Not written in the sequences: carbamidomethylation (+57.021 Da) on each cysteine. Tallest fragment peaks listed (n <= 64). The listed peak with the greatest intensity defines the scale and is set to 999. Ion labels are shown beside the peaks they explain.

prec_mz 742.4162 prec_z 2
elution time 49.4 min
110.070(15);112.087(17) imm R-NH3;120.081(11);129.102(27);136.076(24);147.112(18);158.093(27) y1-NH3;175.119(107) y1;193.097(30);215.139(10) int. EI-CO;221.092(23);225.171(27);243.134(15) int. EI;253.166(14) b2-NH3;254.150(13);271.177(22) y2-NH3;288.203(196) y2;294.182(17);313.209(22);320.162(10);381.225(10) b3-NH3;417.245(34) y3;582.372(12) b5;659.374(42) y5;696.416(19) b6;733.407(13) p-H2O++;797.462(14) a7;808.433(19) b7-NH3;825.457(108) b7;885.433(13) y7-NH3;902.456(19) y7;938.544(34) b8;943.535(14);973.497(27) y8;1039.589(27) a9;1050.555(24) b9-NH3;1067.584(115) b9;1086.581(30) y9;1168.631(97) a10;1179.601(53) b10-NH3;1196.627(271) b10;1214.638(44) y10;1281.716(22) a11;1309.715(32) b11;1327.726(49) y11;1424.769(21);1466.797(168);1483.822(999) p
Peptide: RLQLANEIEEIR (near certain)
Molecular formula: C63H110N20O21 | Precursor mass error: +1.6 ppm | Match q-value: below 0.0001 | Residues whose order the peaks leave open: none

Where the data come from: Sample species: Schistosoma mansoni. Sample conditions: material: esophageal fragment; time: adult, 45 days after mouse infection. Digestion: trypsin.